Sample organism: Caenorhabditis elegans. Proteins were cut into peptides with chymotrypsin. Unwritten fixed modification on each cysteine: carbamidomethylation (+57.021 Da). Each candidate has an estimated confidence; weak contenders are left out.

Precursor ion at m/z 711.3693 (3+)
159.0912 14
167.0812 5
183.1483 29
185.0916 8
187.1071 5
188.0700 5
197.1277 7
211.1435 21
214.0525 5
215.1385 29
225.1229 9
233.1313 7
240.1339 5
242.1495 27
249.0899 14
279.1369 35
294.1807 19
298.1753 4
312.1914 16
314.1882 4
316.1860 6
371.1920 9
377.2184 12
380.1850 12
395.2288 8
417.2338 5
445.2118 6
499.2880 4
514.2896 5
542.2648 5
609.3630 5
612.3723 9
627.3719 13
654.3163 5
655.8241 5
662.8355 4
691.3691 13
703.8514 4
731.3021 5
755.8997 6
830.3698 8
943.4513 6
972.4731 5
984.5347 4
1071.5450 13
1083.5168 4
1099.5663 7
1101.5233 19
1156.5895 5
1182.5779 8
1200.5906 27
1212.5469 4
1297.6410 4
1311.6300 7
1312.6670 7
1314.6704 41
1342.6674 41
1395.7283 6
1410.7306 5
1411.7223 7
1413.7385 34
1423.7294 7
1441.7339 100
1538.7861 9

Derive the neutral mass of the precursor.
2131.086 Da, where the mass equals 3 times (m/z − 1.00728).

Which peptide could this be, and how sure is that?
LQEKLKEDDGWVPITTM(ox)L
Match probability: 0.99
Also possible: none close

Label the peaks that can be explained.
1441.7339 (b12); 1314.6704 (a11); 1342.6674 (b11); 279.1369 (y2); 1413.7385 (a12); 215.1385 (y2-CH4SO); 242.1495 (b2); 294.1807 (internal PIT-H2O); 312.1914 (internal PIT); 159.0912 (immonium W); 627.3719 (y6-CH4SO); 691.3691 (y6); 380.1850 (y3); 612.3723 (b5); 371.1920 (b3); 225.1229 (b2-NH3); 1538.7861 (b13); 1099.5663 (b9); 1423.7294 (b12-H2O); 316.1860 (y3-CH4SO); 1156.5895 (b10); 417.2338 (y4-CH4SO); 984.5347 (b8); 662.8355 (b11-H2O²⁺); 298.1753 (b5-NH3²⁺); 499.2880 (b4)

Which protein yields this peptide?
Lupus La protein (ssb-1, O01806), residues 35 to 52.